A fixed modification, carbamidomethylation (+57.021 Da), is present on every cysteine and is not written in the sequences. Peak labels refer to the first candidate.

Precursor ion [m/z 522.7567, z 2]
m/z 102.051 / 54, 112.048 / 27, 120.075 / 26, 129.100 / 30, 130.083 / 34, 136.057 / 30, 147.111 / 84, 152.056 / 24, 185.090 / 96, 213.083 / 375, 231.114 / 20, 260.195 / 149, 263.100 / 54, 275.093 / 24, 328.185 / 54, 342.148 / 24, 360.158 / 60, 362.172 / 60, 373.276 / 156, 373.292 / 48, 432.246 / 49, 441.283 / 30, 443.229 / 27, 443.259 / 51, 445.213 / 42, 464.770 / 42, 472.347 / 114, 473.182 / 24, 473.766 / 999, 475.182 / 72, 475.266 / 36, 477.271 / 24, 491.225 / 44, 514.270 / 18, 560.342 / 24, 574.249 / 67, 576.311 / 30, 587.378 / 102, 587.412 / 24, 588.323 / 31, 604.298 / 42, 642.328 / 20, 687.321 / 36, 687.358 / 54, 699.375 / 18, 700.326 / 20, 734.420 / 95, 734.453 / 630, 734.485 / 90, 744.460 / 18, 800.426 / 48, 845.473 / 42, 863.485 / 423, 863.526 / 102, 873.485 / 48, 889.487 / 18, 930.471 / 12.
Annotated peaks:
  129.100 y1-H2O
  147.111 y1
  213.083 b2-H3PO4
  260.195 y2
  263.100 int(FD)
  328.185 int(DVI)
  360.158 b3-H3PO4
  362.172 int(FDV)
  373.276 y3
  432.246 y7²⁺
  472.347 y4
  473.766 p-H3PO4²⁺
  475.182 b4-H3PO4
  574.249 b5-H3PO4
  587.378 y5
  734.453 y6
  800.426 b7-H3PO4
  845.473 y7-H2O
  863.485 y7
Call: T[+79.9663]EFDVILK [almost certain, 99%]
Modified residues: phosphorylation on T1; Error: +4.6 ppm; Share of listed intensity explained: 71%; Cleavages seen: 7 of 7; Protein match: Large ribosomal subunit protein bL12 (rplL, P0A7K4); Residues: 53-60; Precursor neutral mass: 1043.499 Da; Residues whose order the peaks leave open: none

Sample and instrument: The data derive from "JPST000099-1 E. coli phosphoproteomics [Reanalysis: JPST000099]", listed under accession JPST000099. The origin of the sample is Escherichia coli. The sample: extract: phosphopeptide enrichment. Protease: trypsin. Source instrument: TripleTOF 5600.